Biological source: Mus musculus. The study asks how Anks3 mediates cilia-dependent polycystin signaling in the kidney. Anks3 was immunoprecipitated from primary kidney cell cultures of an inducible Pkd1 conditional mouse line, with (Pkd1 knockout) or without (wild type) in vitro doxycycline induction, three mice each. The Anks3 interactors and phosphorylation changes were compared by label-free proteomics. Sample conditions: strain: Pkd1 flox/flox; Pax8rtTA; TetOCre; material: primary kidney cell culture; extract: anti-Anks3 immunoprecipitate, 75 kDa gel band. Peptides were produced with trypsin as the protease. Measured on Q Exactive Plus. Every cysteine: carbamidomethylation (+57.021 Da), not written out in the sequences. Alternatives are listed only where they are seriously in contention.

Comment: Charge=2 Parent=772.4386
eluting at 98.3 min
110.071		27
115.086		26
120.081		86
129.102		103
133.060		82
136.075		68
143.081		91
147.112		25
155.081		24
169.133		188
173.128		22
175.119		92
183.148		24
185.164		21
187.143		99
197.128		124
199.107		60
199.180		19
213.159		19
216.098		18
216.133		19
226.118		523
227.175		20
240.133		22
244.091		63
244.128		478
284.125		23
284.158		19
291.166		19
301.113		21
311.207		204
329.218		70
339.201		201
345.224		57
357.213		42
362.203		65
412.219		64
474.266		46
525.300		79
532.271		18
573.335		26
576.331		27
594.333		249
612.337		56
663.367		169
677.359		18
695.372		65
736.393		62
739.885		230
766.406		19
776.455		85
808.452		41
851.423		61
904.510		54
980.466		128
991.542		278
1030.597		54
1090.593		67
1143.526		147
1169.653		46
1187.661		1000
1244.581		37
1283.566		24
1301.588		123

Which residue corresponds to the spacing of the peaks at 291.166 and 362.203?
The gap comes to 71.037. The residue that fits is alanine (A), residue mass 71.037.

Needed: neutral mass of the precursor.
Evaluating 2 × (m/z − 1.00728) gives 1542.863 Da.

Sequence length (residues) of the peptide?
16 residues in total.

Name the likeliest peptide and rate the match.
AATIPVSQISTIAGSK, 99%

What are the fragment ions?
115.086 [a2] | 129.102 [y1-H2O] | 143.081 [b2] | 147.112 [y1] | 169.133 [int PV-CO] | 197.128 [int PV] | 216.098 [int SQ] | 216.133 [a3] | 226.118 [b3-H2O] | 244.128 [b3] | 284.158 [int PVS] | 291.166 [y3] | 329.218 [a4] | 339.201 [b4-H2O] | 357.213 [b4] | 362.203 [y4] | 412.219 [int PVSQ] | 525.300 [int PVSQI] | 576.331 [y6] | 594.333 [y12++] | 612.337 [int PVSQIS] | 663.367 [y7] | 776.455 [y8] | 904.510 [y9] | 991.542 [y10] | 1169.653 [y12-H2O] | 1187.661 [y12]
Another precursor seems to contribute: DQGTYEDYVEGLR [z=2] - 175.119 [y1] | 244.091 [b2] | 301.113 [b3] | 345.224 [y3] | 474.266 [y4] | 573.335 [y5] | 736.393 [y6] | 851.423 [y7] | 980.466 [y8] | 1143.526 [y9] | 1244.581 [y10]